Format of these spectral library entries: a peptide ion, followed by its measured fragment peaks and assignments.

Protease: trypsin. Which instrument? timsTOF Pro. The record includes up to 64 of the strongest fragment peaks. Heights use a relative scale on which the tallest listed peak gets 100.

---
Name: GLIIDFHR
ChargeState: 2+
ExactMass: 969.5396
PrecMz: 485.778
mass_to_charge: [917.458, 854.399, 811.438, 810.435, 810.408, 801.466, 801.442, 800.446, 784.422, 778.383, 757.425, 753.344, 737.406, 710.367, 687.425, 687.356, 685.409, 670.294, 669.329, 652.300, 644.336, 643.370, 619.383, 600.297, 584.260, 574.274, 574.145, 554.255, 531.291, 522.219, 513.258, 511.264, 498.188, 495.241, 480.196, 462.254, 459.247, 454.729, 451.273, 443.210, 442.221, 440.722, 425.207, 418.193, 417.206, 395.231, 391.159, 388.240, 382.155, 346.178, 335.253, 334.250, 313.209, 312.181, 312.170, 311.132, 302.115, 297.198, 295.155, 285.134, 282.182, 246.080, 239.179, 226.124]
h: [13, 2, 4, 3, 3, 7, 18, 7, 2, 3, 3, 3, 2, 3, 3, 100, 3, 2, 10, 2, 4, 3, 3, 5, 3, 68, 3, 3, 3, 4, 2, 3, 3, 5, 4, 3, 22, 4, 2, 3, 6, 4, 4, 4, 3, 4, 4, 5, 2, 4, 4, 3, 3, 5, 5, 3, 3, 4, 4, 4, 2, 3, 3, 4]
ann: [null, null, null, null, null, null, null, "y6", null, null, null, null, null, null, null, "y5", null, null, null, null, null, null, null, null, null, "y4", null, null, null, null, null, null, null, null, null, null, "y3", null, null, null, "y3-17", null, null, null, null, null, null, null, null, null, null, null, null, "y2", null, null, null, null, "y2-17", "FH internal", null, null, null, null]
Conf.: confident, 99%

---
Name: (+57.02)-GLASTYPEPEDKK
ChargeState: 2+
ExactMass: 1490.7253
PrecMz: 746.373
mass_to_charge: [1491.739, 1455.709, 1264.608, 1194.567, 1193.582, 1175.566, 1106.543, 1102.515, 1005.490, 842.427, 824.417, 806.412, 748.358, 737.372, 719.378, 696.322, 689.351, 680.854, 650.297, 632.310, 616.332, 598.322, 589.680, 589.263, 555.246, 519.280, 503.251, 488.256, 470.227, 469.242, 451.230, 449.204, 425.217, 422.730, 391.153, 390.176, 369.199, 368.192, 353.182, 299.176, 299.169, 269.129, 268.536, 242.135, 228.160, 228.135, 216.101, 200.144]
h: [100, 5, 15, 4, 2, 2, 5, 1, 10, 27, 3, 2, 2, 3, 1, 2, 3, 1, 3, 3, 15, 2, 1, 2, 1, 1, 1, 1, 1, 7, 9, 1, 1, 1, 1, 1, 1, 1, 1, 5, 7, 1, 1, 1, 1, 3, 2, 2]
ann: ["prec", null, "y11", null, "y10", "y10-18", "y9", "b10", "y8", "y7", "y7-18", null, null, "prec-18(2+)", null, "PEPEDK internal", "y12(2+)", null, null, "b6-18", "y5", "y5-18", null, null, null, "y4", "y8(2+)", null, "PEDK internal", "b5-18", null, "STYP internal", null, null, null, null, null, "b4-18", null, null, "b3", null, null, null, null, "b2", null, null]
Conf.: probable, 85%